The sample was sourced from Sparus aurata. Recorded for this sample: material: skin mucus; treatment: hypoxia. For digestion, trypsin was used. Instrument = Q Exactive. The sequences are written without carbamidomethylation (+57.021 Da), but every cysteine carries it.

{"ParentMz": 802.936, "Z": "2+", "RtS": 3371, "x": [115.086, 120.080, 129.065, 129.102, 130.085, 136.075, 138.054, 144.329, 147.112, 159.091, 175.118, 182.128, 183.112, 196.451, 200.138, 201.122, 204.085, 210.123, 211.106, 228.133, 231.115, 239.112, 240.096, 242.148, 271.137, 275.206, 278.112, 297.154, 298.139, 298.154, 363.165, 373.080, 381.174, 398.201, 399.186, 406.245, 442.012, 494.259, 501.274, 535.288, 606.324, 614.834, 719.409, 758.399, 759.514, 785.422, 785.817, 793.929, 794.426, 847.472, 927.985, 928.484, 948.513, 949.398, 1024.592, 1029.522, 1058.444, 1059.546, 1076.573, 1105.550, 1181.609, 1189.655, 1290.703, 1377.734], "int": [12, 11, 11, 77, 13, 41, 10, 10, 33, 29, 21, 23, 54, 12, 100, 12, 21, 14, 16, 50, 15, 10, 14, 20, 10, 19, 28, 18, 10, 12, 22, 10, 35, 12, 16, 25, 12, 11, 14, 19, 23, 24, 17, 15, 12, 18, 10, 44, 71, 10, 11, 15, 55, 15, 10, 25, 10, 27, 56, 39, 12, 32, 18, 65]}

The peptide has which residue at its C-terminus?
Residue: lysine (K).

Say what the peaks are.
| m/z | ion |
|---|---|
| 147.11 | y1 +K |
| 275.21 | y2 +K |
| 406.25 | y3 +M |
| 535.29 | y4 +E |
| 606.32 | y5 +A |
| 719.41 | y6 +L |
| 847.47 | y7 +Q |
| 948.51 | y8 +T |
| 1076.57 | y9 +Q |
| 1189.66 | y10 +L |
| 1290.70 | y11 +T |
| 1377.73 | y12 +S |
| 228.13 | b2 +QV |
| 758.40 | b7 |
| 129.10 | y1-H2O |
| 130.09 | y1-NH3 |
| 1059.55 | y9-NH3 |
| 210.12 | b2-H2O |
| 211.11 | b2-NH3 |
| 297.15 | b3-H2O |
| 298.14 | b3-NH3 |
| 398.20 | b4-H2O |
| 399.19 | b4-NH3 |
| 1181.61 | b11-H2O |
| 200.14 | a2 |
| 793.93 | p-H2O++ |
| 794.43 | p-NH3++ |
| 242.15 | int LQ |

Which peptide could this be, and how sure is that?
QVSTLQTQLAEMKK [secure]

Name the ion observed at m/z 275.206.
m/z 275.206: y2, the last 2 residues (KK), charge 1+.

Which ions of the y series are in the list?
y1, y2, y3, y4, y5, y6, y7, y8, y9, y10, y11 and y12.

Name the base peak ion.
Peak m/z 200.138 -> a2: the first 2 residues (QV), charge 1+, minus CO.